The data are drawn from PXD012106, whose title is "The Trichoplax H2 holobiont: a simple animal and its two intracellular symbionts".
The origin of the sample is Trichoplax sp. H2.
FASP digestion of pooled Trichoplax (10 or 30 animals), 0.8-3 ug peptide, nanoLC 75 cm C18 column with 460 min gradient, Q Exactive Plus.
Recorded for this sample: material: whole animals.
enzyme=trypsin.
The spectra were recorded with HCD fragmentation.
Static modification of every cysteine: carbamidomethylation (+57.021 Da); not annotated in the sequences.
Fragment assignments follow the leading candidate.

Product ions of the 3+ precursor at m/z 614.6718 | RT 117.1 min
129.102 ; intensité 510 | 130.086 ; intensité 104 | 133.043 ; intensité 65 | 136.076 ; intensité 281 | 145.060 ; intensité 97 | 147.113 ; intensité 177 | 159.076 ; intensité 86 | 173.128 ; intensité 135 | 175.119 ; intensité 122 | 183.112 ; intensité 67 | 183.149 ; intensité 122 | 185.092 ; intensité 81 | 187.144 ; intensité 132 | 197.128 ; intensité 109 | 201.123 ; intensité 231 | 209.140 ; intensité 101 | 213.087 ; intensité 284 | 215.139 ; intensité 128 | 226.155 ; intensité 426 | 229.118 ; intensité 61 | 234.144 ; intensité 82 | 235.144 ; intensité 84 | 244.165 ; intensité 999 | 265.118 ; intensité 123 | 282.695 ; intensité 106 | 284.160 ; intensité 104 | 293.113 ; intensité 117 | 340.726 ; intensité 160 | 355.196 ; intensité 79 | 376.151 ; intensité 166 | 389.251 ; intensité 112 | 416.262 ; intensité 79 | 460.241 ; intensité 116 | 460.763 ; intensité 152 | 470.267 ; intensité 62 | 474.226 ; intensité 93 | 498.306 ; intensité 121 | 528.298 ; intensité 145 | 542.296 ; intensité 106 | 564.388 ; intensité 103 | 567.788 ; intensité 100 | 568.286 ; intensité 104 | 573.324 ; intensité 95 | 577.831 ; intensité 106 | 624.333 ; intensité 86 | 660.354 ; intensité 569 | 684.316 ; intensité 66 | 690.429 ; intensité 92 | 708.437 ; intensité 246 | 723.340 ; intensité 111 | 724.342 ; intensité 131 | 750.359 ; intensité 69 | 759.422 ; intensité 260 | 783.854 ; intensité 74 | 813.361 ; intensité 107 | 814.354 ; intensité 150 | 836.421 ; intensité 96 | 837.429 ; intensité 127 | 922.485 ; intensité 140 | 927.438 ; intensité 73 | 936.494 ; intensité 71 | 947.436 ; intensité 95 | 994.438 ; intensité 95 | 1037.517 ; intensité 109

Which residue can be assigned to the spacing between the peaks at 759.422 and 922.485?
The interval measures 163.063 and matches tyrosine (Y), residue mass 163.063.

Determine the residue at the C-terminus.
Lysine, i.e. K.

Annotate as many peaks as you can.
- y1, 147.113
- y2, 244.165
- y4, 460.241
- y5, 573.324
- y6, 660.354
- y7, 759.422
- y8, 922.485
- y9, 1037.517
- y10^2, 567.788
- y11^2, 624.333
- b2, 145.060
- b5, 498.306
- b7, 708.437
- b9^2, 460.763
- b10^2, 542.296
- y1-H2O, 129.102
- y1-NH3, 130.086
- y2-H2O, 226.155
- y3-H2O, 355.196
- b7-H2O, 690.429
- int. SI-CO, 173.128
- int. SI-H2O, 183.112
- int. PD-CO, 185.092
- int. SI, 201.123
- int. PD, 213.087
- int. PDY, 376.151
- int. PKKPL, 564.388
- immonium Y, 136.076
- y10^2 isotope, 568.286

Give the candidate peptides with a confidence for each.
- SGPKKPLPDYVSISEPK 0.99

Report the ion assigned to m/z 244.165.
m/z: 244.165 | Ion: y2 | Description: the last 2 residues (PK), charge 1+

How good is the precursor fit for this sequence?
The calculated m/z equals 614.6718; accordingly, the error equals +0.1 ppm.

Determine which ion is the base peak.
For m/z 244.165, the assignment is y2: the last 2 residues (PK), charge 1+.